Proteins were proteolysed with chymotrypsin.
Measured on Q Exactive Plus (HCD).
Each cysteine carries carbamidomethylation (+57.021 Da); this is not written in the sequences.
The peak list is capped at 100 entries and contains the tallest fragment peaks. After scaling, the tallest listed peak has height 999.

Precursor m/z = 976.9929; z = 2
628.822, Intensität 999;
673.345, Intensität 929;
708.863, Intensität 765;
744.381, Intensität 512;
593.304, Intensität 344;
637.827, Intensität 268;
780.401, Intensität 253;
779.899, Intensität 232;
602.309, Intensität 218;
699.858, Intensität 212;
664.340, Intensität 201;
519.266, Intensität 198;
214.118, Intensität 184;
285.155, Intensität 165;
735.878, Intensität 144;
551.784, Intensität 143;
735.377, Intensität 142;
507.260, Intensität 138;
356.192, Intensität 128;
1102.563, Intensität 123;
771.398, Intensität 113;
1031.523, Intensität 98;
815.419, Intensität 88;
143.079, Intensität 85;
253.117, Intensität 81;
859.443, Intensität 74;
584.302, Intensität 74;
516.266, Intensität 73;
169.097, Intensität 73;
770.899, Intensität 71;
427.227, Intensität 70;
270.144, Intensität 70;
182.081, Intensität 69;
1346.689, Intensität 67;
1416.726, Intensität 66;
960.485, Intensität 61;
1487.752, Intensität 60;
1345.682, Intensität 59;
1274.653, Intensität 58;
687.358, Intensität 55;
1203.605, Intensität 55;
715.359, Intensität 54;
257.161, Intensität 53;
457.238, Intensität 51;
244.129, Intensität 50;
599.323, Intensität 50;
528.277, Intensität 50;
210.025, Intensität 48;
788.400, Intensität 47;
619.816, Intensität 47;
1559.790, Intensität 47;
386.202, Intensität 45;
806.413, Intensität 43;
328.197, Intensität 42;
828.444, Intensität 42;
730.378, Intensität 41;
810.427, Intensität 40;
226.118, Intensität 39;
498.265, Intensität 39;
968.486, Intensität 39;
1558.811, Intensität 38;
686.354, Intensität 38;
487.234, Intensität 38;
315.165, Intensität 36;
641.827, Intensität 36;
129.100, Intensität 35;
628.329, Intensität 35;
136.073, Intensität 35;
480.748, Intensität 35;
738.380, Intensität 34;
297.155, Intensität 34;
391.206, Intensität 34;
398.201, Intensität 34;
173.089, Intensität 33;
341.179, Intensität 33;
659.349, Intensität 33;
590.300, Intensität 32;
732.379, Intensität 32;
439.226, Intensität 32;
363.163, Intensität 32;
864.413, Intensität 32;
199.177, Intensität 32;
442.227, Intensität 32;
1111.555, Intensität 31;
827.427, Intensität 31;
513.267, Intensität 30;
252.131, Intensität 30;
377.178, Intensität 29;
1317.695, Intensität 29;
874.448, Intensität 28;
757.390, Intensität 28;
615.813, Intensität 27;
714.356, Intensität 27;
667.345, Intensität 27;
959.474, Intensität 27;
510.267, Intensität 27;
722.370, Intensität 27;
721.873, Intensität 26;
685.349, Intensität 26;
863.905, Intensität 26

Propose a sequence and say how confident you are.
RYAQPATATAATAAAAAAAAY
Match confidence: high, 99%
Alternatives: none

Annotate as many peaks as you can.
{"y1": 182.081, "y2": 253.117, "b3": 391.206, "b4": 519.266, "b6": 687.358, "b7": 788.400, "b8": 859.443, "b9": 960.485, "b10": 1031.523, "b10++": 516.266, "b11": 1102.563, "b11++": 551.784, "b12": 1203.605, "b12++": 602.309, "b13": 1274.653, "b13++": 637.827, "b14": 1345.682, "b14++": 673.345, "b15": 1416.726, "b15++": 708.863, "b16": 1487.752, "b16++": 744.381, "b17++": 779.899, "b18++": 815.419, "y4-H2O": 377.178, "b10-H2O++": 507.260, "b12-H2O++": 593.304, "b13-H2O++": 628.822, "b14-H2O++": 664.340, "b15-H2O++": 699.858, "b16-H2O++": 735.377, "b17-H2O++": 770.899, "b18-H2O++": 806.413, "a14": 1317.695, "precursor-NH3++": 968.486, "internal PA": 169.097, "internal AAA": 214.118, "internal QP": 226.118, "internal ATA": 244.129, "internal PAT": 270.144, "internal AAAA": 285.155, "internal AQP": 297.155, "internal ATAA": 315.165, "internal PATA": 341.179, "internal YAQ": 363.163, "internal QPAT": 398.201, "internal PATAT": 442.227, "internal PATATA": 513.267, "immonium Y": 136.073, "b16-H2O++ 13C": 735.878, "b17-H2O++ 13C": 771.398, "b17++ 13C": 780.401, "b14 13C": 1346.689}

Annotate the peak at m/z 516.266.
Assignment for m/z 516.266: b10++, i.e. the first 10 residues (RYAQPATATA), charge 2+.

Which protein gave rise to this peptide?
RNA binding protein fox-1 homolog 2 (RBFOX2, O43251), residues 329 to 349.

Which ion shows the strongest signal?
m/z 628.822 is identified as b13-H2O++, representing the first 13 residues (RYAQPATATAATA), charge 2+ after loss of water.